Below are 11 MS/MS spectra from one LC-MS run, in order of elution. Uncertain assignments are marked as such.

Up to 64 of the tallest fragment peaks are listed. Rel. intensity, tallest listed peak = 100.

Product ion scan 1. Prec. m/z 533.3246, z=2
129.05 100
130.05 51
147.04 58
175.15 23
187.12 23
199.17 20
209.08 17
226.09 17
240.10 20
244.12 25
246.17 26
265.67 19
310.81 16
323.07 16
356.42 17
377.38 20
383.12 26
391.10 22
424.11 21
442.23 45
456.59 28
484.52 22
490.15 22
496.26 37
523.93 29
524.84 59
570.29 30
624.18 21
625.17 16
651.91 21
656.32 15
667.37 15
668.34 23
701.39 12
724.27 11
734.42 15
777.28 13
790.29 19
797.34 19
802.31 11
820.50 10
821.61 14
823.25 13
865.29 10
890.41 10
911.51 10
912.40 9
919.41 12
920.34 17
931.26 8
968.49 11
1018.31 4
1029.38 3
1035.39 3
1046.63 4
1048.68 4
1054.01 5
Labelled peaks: 147.04: y1 +K; 246.17: y2 +V; 442.23: y4 +PV; 570.29: y5 +K; 797.34: y7 +NI; 911.51: y8 +N; 968.49: y9 +G; 383.12: b4; 496.26: b5 +I; 624.18: b6 +K; 820.50: b8 +PV; 919.41: b9 +V; 129.05: y1-H2O; 802.31: b8-H2O
Suggested sequence: PGNNIKPVVK
Assignment confidence: very strong

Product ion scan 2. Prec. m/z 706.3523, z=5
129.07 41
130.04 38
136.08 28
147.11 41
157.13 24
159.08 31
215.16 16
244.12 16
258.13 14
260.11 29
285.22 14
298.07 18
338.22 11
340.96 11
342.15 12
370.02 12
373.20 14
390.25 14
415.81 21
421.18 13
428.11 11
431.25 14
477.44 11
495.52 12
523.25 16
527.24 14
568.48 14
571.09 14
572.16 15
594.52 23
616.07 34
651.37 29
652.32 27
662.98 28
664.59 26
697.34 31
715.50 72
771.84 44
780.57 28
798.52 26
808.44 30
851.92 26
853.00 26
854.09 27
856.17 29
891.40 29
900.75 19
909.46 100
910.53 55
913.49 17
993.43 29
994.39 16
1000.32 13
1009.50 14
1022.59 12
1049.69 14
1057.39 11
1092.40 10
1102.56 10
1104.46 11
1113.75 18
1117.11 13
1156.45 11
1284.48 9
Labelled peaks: 147.11: y1 +K; 260.11: y2 +L; 373.20: y3 +I; 616.07: y10²⁺; 715.50: y12²⁺ +QA; 856.17: y15²⁺ +PAI; 913.49: y16²⁺ +D; 851.92: b16²⁺; 568.48: b16³⁺; 909.46: b17²⁺ +D; 993.43: b19²⁺ +PA; 662.98: b19³⁺; 129.07: y1-H2O; 157.13: a2; 808.44: a8; 771.84: y13²⁺ or b14-H2O²⁺
Suggested sequence: LAN(deam)VHQATSENHEQAADPAIQALESRQEDILK
Assignment confidence: very weak
Competing matches: LANVHQ(deam)ATSENHEQAADPAIQALESRQEDILK (very weak); LANVHQATSEN(deam)HEQAADPAIQALESRQEDILK (very weak); LANVHQATSENHEQ(deam)AADPAIQALESRQEDILK (very weak)
Localization is not certain.

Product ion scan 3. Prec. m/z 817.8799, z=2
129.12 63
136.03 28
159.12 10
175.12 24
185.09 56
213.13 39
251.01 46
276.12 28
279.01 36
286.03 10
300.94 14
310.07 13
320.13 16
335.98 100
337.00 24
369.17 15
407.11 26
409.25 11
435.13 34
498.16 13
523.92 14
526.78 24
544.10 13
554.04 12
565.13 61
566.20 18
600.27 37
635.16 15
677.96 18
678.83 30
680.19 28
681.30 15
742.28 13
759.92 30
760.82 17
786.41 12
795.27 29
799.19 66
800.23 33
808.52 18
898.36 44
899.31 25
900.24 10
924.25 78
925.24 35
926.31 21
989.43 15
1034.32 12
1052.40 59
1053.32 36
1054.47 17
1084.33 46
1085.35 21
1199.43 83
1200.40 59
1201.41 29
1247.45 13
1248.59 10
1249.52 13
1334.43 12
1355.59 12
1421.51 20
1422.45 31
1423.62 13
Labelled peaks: 175.12: y1 +R; 409.25: y3 +SF; 565.13: y5 +GV; 680.19: y6 +D; 795.27: y7 +D; 924.25: y8 +E; 1052.40: y9 +K; 526.78: y9²⁺; 1199.43: y10 +F; 600.27: y10²⁺; 1355.59: y12 +GV; 678.83: y12²⁺; 759.92: y13²⁺ +Y; 279.01: b2 +DY; 335.98: b3 +G; 435.13: b4 +V; 1034.32: y9-H2O; 251.01: a2; 407.11: a4; 808.52: prec-H2O²⁺; 136.03: imm Y; 566.20: y5+i; 681.30: y6+i; 925.24: y8+i; 1053.32: y9+i; 1200.40: y10+i
Suggested sequence: DYGVFKEDDGVSFR via the M+1 peak
Assignment confidence: very strong

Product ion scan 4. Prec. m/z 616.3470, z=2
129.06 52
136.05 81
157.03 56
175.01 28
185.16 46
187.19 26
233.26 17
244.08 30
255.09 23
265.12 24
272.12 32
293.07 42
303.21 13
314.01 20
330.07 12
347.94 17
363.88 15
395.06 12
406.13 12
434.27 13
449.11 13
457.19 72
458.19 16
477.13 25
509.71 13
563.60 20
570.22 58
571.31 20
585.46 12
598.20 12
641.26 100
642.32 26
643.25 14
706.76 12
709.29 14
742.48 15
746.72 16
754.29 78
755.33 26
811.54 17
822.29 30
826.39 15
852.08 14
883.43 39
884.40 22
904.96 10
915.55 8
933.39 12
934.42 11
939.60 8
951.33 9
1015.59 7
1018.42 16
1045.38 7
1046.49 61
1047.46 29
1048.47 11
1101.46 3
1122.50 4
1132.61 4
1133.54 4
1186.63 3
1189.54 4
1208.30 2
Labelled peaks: 175.01: y1 +R; 272.12: y2 +P; 457.19: y4 +GQ; 570.22: y5 +I; 641.26: y6 +A; 754.29: y7 +L; 883.43: y8 +E; 1046.49: y9 +Y; 185.16: b2 +AI; 477.13: b4 +YE; 255.09: y2-NH3; 330.07: b3-H2O; 449.11: a4; 157.03: a2 or y1-H2O; 136.05: imm Y; 458.19: y4+i; 571.31: y5+i; 642.32: y6+i; 755.33: y7+i; 884.40: y8+i; 1047.46: y9+i
Suggested sequence: AIYELAIGQPR via the M+1 peak
Assignment confidence: very strong

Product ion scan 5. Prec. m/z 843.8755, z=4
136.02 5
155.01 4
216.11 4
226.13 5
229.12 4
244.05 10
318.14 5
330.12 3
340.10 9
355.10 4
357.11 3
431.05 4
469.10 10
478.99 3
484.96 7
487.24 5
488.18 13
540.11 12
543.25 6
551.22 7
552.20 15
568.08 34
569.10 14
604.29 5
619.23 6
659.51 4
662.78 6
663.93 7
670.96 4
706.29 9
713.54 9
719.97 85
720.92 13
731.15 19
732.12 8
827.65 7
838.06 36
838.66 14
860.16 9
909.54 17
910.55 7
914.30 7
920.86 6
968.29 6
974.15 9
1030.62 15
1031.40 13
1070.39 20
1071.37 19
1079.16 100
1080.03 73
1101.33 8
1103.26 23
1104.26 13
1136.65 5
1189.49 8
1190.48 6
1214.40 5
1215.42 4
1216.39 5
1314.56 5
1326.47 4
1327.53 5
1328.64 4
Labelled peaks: 318.14: y3 +GNK; 216.11: y4²⁺ +L; 488.18: y5 +G; 619.23: y6 +M; 706.29: y7 +S; 914.30: y9 +AH; 1189.49: y11 +FQ; 1326.47: y12 +H; 663.93: y12²⁺; 909.54: y16²⁺; 1030.62: y19²⁺ +GGQ; 1079.16: y20²⁺ +P; 719.97: y20³⁺; 330.12: b4; 469.10: b5 +D(al); 568.08: b6 +V; 731.15: b7 +Y; 860.16: b8 +E; 974.15: b9 +N; 1103.26: b10 +E; 1216.39: b11 +I; 244.05: y2-NH3; 540.11: a6; 552.20: y15³⁺ or b10²⁺; 136.02: imm Y; 569.10: b6+i; 732.12: b7+i; 1104.26: b10+i; 1190.48: y11+i
Suggested sequence: SGNADVYENEIPGGQYTNLHFQAHSMGLGNK and an aluminium ion in place of three protons (+23.958 Da), position not fixed by the fragments
Assignment confidence: strong

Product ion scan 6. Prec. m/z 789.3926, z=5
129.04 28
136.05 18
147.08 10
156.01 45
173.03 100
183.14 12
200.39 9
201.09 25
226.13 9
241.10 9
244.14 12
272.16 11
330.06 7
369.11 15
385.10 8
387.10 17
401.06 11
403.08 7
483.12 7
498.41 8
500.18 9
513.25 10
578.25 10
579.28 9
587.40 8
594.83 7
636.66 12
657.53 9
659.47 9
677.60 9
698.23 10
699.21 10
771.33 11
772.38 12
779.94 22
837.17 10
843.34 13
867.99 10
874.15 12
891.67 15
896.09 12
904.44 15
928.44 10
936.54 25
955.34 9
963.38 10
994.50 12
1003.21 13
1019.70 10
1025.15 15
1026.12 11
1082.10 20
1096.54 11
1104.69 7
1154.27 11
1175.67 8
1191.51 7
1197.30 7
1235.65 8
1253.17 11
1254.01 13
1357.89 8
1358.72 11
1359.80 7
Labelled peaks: 156.01: y1 +H; 513.25: y9²⁺; 594.83: y10²⁺ +Y; 659.47: y11²⁺ +E; 1253.17: y22²⁺; 201.09: b2 +SI; 330.06: b3 +E; 587.40: b5 +EQ; 183.14: b2-H2O; 173.03: a2; 136.05: imm Y
Suggested sequence: SIEEQLGTEIKPIPSSIDKNLYVAEYHSESGEN(deam)KH
Assignment confidence: moderate

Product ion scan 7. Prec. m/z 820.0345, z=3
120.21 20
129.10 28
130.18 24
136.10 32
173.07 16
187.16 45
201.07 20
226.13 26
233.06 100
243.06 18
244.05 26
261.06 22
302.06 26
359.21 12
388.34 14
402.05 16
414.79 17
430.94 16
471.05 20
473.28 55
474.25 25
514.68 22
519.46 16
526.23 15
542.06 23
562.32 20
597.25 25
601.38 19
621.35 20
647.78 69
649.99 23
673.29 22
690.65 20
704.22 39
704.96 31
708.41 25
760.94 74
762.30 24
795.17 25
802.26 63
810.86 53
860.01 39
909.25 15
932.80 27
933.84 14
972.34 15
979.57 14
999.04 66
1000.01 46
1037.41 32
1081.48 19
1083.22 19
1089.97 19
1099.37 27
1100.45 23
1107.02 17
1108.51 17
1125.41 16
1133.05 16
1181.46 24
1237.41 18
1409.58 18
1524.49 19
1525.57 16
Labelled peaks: 388.34: y3 +IKK; 1037.41: y8; 1108.51: y9 +A; 1237.41: y10 +E; 1409.58: y12 +GD; 1524.49: y13 +D; 1099.37: y19²⁺; 261.06: b2 +FL; 129.10: y1-H2O; 1089.97: y19-H2O²⁺; 243.06: b2-H2O; 802.26: b7-H2O; 1083.22: b19-H2O²⁺; 233.06: a2; 519.46: y8²⁺ or b4; 120.21: imm F; 1525.57: y13+i
Suggested sequence: FLEEDDALDGDEAFEEEDIKK via the M+1 peak
Assignment confidence: strong

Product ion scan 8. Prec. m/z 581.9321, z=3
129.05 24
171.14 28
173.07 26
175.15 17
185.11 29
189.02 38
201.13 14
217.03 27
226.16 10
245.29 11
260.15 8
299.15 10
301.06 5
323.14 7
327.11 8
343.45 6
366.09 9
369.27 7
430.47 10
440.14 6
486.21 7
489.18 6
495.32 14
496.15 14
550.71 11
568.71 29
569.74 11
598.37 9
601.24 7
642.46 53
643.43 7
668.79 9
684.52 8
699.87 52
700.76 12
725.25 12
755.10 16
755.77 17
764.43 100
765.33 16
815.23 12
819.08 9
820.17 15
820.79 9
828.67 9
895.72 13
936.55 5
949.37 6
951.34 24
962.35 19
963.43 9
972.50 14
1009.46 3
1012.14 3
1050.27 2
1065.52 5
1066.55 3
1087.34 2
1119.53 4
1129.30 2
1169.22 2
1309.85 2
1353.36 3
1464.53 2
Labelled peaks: 175.15: y1 +R; 489.18: y4 +SAR; 245.29: y4²⁺; 495.32: y8²⁺; 568.71: y9²⁺ +F; 642.46: y10²⁺ +F; 699.87: y11²⁺ +D; 764.43: y12²⁺ +E; 828.67: y13²⁺ +E; 217.03: b2 +SE; 755.10: b6; 601.24: y5-NH3; 972.50: y8-NH3; 486.21: y8-H2O²⁺; 1119.53: y9-NH3; 189.02: a2
Suggested sequence: SEEDFFEQ(deam)LESARR
Assignment confidence: strong

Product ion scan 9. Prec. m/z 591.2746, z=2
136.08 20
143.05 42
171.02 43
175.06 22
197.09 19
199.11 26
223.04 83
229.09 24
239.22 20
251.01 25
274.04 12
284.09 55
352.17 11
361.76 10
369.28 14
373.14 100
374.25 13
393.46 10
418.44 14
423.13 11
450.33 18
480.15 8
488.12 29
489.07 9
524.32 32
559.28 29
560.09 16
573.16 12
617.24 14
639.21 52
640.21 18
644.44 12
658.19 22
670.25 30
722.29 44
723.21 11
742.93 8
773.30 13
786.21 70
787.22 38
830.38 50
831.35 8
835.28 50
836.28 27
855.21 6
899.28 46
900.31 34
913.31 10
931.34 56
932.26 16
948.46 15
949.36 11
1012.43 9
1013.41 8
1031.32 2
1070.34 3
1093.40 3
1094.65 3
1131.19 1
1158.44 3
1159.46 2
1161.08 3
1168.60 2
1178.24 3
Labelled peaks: 175.06: y1 +R; 373.14: y3 +PT; 488.12: y4 +D; 559.28: y5 +A; 658.19: y6 +V; 773.30: y7 +D; 830.38: y8 +G; 931.34: y9 +T; 251.01: b2 +SY; 352.17: b3 +T; 913.31: y9-H2O; 223.04: a2; 136.08: imm Y; 374.25: y3+i; 489.07: y4+i; 831.35: y8+i; 932.26: y9+i
Suggested sequence: SYTGDVADPTR
Assignment confidence: very strong

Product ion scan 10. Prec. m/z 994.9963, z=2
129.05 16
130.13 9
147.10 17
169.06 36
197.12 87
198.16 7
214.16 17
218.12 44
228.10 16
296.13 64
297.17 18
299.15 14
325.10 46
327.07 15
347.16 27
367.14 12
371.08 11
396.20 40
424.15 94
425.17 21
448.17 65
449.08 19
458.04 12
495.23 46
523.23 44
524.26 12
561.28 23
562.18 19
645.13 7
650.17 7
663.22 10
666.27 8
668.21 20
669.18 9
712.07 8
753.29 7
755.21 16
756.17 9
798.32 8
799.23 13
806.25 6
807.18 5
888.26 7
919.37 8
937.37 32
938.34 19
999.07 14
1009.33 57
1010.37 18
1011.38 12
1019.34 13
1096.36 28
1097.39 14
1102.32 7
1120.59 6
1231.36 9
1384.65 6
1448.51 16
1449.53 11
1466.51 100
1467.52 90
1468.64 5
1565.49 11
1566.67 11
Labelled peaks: 147.10: y1 +K; 218.12: y2 +A; 347.16: y3 +E; 448.17: y4 +T; 561.28: y5 +L; 799.23: y7 +SC(triox); 1009.33: y9 +PI; 1096.36: y10 +S; 1466.51: y14; 228.10: b3 +AGV; 325.10: b4 +P; 424.15: b5 +V; 523.23: b6 +V; 1448.51: y14-H2O; 396.20: a5; 495.23: a6; 129.05: b2 or y1-H2O; 425.17: b5+i; 449.08: y4+i; 524.26: b6+i; 1010.37: y9+i; 1097.39: y10+i; 1467.52: y14+i
Suggested sequence: AGVPVVPGTDSPISC(triox)LTEAK
Assignment confidence: strong

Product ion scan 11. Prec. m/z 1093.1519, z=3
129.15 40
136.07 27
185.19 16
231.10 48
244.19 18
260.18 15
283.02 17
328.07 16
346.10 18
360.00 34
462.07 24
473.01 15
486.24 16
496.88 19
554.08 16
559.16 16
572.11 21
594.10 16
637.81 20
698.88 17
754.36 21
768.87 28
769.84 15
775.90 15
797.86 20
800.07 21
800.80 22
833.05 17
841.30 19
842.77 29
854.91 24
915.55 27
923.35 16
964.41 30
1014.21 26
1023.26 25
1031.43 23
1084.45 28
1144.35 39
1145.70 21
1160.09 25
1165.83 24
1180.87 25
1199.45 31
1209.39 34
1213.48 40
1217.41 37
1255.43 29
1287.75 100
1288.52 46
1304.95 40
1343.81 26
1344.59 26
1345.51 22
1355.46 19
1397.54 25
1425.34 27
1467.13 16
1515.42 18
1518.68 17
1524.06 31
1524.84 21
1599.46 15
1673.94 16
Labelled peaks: 1023.26: y16²⁺; 1144.35: y18²⁺ +EL; 1287.75: y21²⁺ +GTE; 1344.59: y22²⁺ +L; 1524.06: y25²⁺ +DDE; 231.10: b2 +TE; 346.10: b3 +D; 129.15: y1-H2O; 1014.21: y16-H2O²⁺; 328.07: b3-H2O; 572.11: b5-H2O; 136.07: imm Y
Suggested sequence: TEDDELGTEELSEEELRQITEEDFYEK via the M+1 peak
Assignment confidence: very weak
Competing matches: TEDDELGTEELSEEELRQ(deam)ITEEDFYEK (very weak)
A deamidated peptide is hard to tell from a heavier isotope of the unmodified one.

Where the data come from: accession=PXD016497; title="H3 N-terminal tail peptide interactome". This sample is of Xenopus laevis origin. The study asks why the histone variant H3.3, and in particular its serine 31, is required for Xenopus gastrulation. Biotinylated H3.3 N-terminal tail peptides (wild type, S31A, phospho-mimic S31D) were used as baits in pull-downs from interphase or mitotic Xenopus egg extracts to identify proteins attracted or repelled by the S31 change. Proteins were cut into peptides with trypsin. Instrument: Orbitrap Fusion; fragmentation: HCD. Fragments were measured at unit resolution, so match them within 0.5 m/z.